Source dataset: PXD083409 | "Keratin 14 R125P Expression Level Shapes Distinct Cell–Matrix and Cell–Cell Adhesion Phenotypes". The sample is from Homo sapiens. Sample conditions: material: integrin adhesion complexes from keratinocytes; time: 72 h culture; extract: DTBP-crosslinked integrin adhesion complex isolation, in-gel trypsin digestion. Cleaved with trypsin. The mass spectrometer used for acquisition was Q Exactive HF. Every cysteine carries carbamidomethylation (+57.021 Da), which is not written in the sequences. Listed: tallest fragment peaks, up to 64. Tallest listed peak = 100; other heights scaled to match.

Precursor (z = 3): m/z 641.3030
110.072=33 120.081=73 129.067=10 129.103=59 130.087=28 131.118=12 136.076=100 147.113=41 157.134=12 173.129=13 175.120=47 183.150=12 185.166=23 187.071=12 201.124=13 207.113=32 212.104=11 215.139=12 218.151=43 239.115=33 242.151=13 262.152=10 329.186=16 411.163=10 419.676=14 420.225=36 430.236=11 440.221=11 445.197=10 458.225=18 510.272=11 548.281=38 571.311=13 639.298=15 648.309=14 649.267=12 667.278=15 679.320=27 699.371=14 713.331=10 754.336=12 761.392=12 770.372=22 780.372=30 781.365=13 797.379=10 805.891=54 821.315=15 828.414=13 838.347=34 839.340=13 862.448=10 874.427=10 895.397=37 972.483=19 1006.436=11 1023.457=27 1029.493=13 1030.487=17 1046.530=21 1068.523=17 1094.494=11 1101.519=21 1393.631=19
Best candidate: Q[Deamidated]GTVALQEAQDTMQGTSR
Reliability: very likely
Modifications: deamidation on Q1
Error: +1.3 ppm
Explained intensity: 26%
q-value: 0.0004
Precursor neutral mass: 1920.887 Da
Stretches of unproven order: Q1-G2, T3-A5, G15-T16
Ion assignments: 175.120 [y1], 187.071 [b2], 262.152 [y2], 329.186 [internal GTVA], 420.225 [y4], 458.225 [b5], 548.281 [y5], 571.311 [b6], 679.320 [y6], 699.371 [b7], 780.372 [y7], 828.414 [b8], 895.397 [y8], 1006.436 [y9-17], 1023.457 [y9], 1094.494 [y10]